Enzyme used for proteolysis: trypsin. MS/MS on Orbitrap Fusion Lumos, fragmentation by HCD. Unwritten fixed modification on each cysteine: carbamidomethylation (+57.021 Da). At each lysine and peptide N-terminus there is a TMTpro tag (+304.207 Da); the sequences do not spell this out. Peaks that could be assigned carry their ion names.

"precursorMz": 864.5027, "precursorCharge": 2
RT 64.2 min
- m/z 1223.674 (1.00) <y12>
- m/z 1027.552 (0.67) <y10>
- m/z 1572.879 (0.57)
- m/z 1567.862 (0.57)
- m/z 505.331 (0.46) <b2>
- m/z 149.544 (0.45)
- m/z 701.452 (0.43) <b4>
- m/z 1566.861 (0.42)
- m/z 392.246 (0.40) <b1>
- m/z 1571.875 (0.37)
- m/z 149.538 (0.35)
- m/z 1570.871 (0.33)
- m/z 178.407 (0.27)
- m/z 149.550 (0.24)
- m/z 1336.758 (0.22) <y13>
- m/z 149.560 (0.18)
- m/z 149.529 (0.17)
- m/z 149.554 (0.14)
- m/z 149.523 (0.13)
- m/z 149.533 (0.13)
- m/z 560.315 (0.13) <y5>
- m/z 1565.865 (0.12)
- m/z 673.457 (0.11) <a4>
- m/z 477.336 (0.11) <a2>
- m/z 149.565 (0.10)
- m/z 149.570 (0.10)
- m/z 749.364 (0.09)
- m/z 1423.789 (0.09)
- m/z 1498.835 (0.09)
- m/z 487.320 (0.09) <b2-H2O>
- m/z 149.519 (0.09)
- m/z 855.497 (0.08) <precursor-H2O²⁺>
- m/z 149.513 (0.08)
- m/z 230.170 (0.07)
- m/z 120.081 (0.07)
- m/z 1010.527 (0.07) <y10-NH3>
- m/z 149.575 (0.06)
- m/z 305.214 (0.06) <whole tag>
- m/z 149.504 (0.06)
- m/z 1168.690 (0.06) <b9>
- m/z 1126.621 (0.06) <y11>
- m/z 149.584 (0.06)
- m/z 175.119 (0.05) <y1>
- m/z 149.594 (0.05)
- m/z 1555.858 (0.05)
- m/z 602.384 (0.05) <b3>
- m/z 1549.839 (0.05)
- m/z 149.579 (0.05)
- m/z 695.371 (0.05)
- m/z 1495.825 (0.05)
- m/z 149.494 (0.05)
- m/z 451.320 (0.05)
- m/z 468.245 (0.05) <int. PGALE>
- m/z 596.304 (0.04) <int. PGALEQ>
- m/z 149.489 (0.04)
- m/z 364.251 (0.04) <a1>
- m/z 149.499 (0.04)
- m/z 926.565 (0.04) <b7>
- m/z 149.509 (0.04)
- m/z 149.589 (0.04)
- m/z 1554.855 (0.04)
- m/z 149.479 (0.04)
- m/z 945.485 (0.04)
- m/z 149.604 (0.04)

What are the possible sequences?
SLPVPGALEQVASR [99%]

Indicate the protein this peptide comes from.
Isoform 3 of Protein Wiz (WIZ, O95785-3), residues 12 to 25 (shared; other genes: 1).

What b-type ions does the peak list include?
b1, b2, b3, b4, b7 and b9.

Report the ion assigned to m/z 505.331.
The identity of the m/z 505.331 peak is b2: the first 2 residues (SL), charge 1+.